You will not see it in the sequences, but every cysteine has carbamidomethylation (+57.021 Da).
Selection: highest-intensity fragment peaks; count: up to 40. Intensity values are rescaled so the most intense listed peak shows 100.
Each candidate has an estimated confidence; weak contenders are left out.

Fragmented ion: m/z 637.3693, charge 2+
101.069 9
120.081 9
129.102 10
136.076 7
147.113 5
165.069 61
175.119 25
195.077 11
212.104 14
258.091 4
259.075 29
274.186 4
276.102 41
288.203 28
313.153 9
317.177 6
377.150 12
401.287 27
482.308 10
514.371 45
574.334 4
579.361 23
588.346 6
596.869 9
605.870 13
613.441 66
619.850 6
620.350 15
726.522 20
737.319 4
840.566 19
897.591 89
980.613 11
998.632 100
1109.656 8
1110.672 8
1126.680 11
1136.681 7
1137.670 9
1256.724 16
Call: M[+15.9949]QTGNIVLILR
How sure: confident
Other possibilities: none found
Modifications: oxidation on M1; Calculated monoisotopic mass: 1272.7224 Da; Error: +1.3 ppm; Bonds covered: 9 of 10; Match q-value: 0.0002; Precursor neutral mass: 1272.724 Da; Order not shown by the fragments: M1-Q2
Fragment annotation: 998.632 is y9, 897.591 is y8, 613.441 is y5, 514.371 is y4, 276.102 is b2, 259.075 is b2-NH3, 288.203 is y2, 401.287 is y3, 175.119 is y1, 726.522 is y6, 840.566 is y7, 212.104 is b2-CH4SO, 377.150 is b3, 313.153 is b3-CH4SO, 258.091 is b2-H2O

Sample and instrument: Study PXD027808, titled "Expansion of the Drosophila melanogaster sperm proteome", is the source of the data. Organism(s): Drosophila melanogaster. Sample details: strain: w1118; material: sperm from seminal vesicles; time: 7 days old; medium: cornmeal medium. Digest: trypsin. These spectra were measured on Q Exactive.